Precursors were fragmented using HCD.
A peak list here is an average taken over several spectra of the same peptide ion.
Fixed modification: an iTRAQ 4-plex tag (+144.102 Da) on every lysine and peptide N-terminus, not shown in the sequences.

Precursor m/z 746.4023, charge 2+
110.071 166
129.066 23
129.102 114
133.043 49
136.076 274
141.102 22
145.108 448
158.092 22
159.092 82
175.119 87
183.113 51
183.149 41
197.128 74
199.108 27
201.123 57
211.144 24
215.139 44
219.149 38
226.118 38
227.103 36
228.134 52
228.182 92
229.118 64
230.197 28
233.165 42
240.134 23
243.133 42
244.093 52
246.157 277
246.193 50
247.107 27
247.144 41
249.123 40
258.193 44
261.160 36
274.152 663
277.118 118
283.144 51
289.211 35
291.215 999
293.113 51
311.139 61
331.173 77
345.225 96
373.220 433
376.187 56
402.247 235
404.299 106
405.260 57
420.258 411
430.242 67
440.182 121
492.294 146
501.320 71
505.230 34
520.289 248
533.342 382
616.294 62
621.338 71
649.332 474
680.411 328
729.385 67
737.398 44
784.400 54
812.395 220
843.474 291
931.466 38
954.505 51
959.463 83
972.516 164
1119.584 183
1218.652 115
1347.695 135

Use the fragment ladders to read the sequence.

Precursor at m/z 746.4023 and 2+, hence neutral mass 1490.790 Da.

Take water plus a proton (19.018) as the start and read the y series from the C-terminus:
y1 291.215: +272.197 = K(+144.10)
y2 420.258: +129.043 = E
y3 533.342: +113.084 = L/I
y4 680.411: +147.069 = F
y5 843.474: +163.063 = Y
y6 972.516: +129.042 = E
y7 1119.584: +147.068 = F
y8 1218.652: +99.068 = V
From the end of the y ladder to the whole peptide (MH+): 273.15 = E with the terminal +144.10

For the b series, read from the N-terminus and start from a proton (1.007):
b1 274.152: +273.145 = E with the terminal +144.10
b2 373.220: +99.068 = V
b3 520.289: +147.069 = F
b4 649.332: +129.043 = E
b5 812.395: +163.063 = Y
b6 959.463: +147.068 = F
End of the b ladder to MH+ - H2O: 514.32 = unidentified residues

The matched sequence, EVFEYFLEK, has a theoretical mass of 1490.790 Da. The masses do not tell L from I, so that choice is not read from the ladders.

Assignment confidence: almost certain
Fragment annotation:
imm. Y: 136.076
intact tag: 145.108
internal LE-CO: 215.139
internal VF-CO: 219.149
internal FL-CO: 233.165
internal LE: 243.133
a1: 246.157
internal VF: 247.144
internal FE-CO: 249.123
internal FL: 261.160
b1: 274.152
internal FE: 277.118
internal YF-CO: 283.144
y1: 291.215
internal EY: 293.113
internal YF: 311.139
a2: 345.225
b2: 373.220
internal VFE: 376.187
y2-H2O: 402.247
y2: 420.258
internal FEY: 440.182
a3: 492.294
b3: 520.289
y3: 533.342
a4: 621.338
b4: 649.332
y4: 680.411
parent-H2O²⁺: 737.398
a5: 784.400
b5: 812.395
y5: 843.474
a6: 931.466
y6-H2O: 954.505
b6: 959.463
y6: 972.516
y7: 1119.584
y8: 1218.652